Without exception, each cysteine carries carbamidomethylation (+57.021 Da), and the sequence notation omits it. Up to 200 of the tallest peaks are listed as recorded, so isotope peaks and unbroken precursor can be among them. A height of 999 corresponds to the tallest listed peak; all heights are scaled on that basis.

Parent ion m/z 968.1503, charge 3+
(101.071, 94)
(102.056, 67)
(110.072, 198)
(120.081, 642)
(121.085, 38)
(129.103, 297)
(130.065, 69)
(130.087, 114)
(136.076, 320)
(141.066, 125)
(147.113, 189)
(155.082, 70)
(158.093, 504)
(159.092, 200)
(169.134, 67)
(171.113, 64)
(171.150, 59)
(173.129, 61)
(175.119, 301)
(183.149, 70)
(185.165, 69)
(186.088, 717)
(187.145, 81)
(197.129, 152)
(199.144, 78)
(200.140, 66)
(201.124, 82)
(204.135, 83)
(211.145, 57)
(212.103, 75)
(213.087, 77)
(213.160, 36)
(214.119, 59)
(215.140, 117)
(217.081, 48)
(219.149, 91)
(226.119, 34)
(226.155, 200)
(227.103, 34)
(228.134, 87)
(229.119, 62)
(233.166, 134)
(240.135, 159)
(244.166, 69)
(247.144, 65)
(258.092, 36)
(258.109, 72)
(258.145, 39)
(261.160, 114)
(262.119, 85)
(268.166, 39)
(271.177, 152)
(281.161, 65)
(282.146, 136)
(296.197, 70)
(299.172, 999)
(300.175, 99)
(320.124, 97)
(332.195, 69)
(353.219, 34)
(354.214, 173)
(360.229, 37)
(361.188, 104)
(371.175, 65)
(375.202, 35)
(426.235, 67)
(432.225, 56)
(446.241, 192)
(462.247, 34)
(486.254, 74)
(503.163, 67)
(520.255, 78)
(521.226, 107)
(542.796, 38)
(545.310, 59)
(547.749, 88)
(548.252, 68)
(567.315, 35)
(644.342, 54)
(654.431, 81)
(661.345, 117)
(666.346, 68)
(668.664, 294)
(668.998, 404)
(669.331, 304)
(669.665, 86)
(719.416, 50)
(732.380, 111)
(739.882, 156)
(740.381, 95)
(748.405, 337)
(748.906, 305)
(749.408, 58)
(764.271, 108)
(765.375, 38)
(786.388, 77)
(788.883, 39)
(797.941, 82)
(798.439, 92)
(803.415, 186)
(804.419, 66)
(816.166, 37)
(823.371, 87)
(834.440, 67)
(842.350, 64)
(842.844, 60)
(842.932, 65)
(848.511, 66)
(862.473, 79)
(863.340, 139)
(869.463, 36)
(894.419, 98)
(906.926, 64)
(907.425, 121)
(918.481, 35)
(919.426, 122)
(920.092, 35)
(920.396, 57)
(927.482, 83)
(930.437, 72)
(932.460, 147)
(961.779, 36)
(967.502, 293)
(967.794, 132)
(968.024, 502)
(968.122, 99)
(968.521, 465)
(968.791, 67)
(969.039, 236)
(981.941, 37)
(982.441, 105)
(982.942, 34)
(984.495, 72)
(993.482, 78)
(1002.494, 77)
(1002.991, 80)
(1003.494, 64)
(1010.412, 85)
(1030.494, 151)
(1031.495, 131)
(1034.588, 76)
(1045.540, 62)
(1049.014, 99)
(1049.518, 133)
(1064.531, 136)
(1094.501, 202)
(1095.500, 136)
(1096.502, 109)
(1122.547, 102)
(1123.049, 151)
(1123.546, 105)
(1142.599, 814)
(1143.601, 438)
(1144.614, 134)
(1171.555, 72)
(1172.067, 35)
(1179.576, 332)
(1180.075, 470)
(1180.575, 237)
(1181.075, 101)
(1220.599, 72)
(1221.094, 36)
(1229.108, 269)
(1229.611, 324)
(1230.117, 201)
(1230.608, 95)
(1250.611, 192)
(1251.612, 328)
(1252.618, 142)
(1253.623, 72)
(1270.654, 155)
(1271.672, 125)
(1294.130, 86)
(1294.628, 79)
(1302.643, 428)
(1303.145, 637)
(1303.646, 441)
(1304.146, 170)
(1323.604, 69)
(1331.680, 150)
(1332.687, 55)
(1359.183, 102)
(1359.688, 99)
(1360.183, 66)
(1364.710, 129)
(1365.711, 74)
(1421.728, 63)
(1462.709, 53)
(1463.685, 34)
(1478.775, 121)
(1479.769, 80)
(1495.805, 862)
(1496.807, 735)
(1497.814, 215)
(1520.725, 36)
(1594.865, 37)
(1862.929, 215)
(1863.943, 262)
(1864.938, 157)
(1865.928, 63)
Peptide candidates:
1) NAIFVNFEDEEVPKQPLEAAAQTWR	99%
PTMs: none
Elemental formula: C131H196N34O41
Explained intensity: 56%
Taxon: Homo sapiens
Assignments: 101.071 = Q immonium, 102.056 = E immonium, 120.081 = F immonium, 121.085 = F immonium 13C, 158.093 = a2, 159.092 = W immonium, 169.134 = internal VP-CO, 175.119 = y1, 183.149 = internal PL-CO, 186.088 = b2, 197.129 = internal VP, 201.124 = internal EV-CO, 211.145 = internal PL, 214.119 = internal VN, 219.149 = internal FV-CO, 226.119 = internal QP, 226.155 = internal PK, 229.119 = internal EV, 233.166 = internal IF-CO, 247.144 = internal FV, 261.160 = internal IF, 262.119 = internal NF, 271.177 = a3, 281.161 = b3-H2O, 282.146 = b3-NH3, 299.172 = b3, 300.175 = b3 13C, 332.195 = internal AIF, 354.214 = internal PKQ, 360.229 = internal IFV, 361.188 = internal FVN, 446.241 = b4, 462.247 = y3, 503.163 = internal EDEE, 545.310 = b5, 661.345 = y5, 732.380 = y6, 748.405 = y13²⁺, 748.906 = y13²⁺ 13C, 749.408 = y13²⁺ 13C2, 786.388 = y7-NH3, 797.941 = y14²⁺, 798.439 = y14²⁺ 13C, 803.415 = y7, 804.419 = y7 13C, 932.460 = y8, 984.495 = y17²⁺, 1045.540 = y9, 1049.014 = y18²⁺, 1049.518 = y18²⁺ 13C, 1122.547 = y19²⁺, 1123.049 = y19²⁺ 13C, 1123.546 = y19²⁺ 13C2, 1142.599 = y10, 1143.601 = y10 13C, 1144.614 = y10 13C2, 1179.576 = y20²⁺, 1180.075 = y20²⁺ 13C, 1180.575 = y20²⁺ 13C2, 1181.075 = y20²⁺ 13C3, 1220.599 = y21-NH3²⁺, 1221.094 = y21-NH3²⁺ 13C, 1229.108 = y21²⁺, 1229.611 = y21²⁺ 13C, 1230.117 = y21²⁺ 13C2, 1270.654 = y11, 1294.130 = y22-NH3²⁺, 1294.628 = y22-NH3²⁺ 13C, 1302.643 = y22²⁺, 1303.145 = y22²⁺ 13C, 1303.646 = y22²⁺ 13C2, 1304.146 = y22²⁺ 13C3, 1359.183 = y23²⁺, 1359.688 = y23²⁺ 13C, 1360.183 = y23²⁺ 13C2, 1478.775 = y13-NH3, 1479.769 = y13-NH3 13C, 1495.805 = y13, 1496.807 = y13 13C, 1497.814 = y13 13C2, 1594.865 = y14

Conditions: The specimen is from Homo sapiens. The sample: material: bladder tissue; method: LC-MS/MS, Q Exactive HF. Fragmentation | HCD.